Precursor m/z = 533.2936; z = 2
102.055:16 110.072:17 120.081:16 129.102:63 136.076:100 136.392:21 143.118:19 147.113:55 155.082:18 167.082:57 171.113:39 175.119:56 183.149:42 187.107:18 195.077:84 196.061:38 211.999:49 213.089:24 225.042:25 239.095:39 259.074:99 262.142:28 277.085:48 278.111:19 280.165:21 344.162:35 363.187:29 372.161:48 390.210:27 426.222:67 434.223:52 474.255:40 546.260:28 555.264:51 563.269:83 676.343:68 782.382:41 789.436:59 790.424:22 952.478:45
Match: IGINLEGHGR (0.99)
Mods: none
Elemental formula: C45H76N16O14
Error: -0.0 ppm
Matched intensity: 18%
Bond coverage: 5 of 9
Protein: Surfactin synthase subunit 2 (srfAB, Q04747)
Location: 3385-3394
Measured neutral mass: 1064.573 Da
Explained peaks:
Imm-E: 102.06
Imm-H: 110.07
a(2): 143.12
b(2): 171.11
y(1): 175.12
y(4): 426.22
y(5): 555.26
y(7): 782.38

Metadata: The biological material was derived from Bacillus subtilis subsp. subtilis str. 168. Experimental condition: strain: 168. The digesting enzyme was trypsin. What were the spectra measured on? Q Exactive.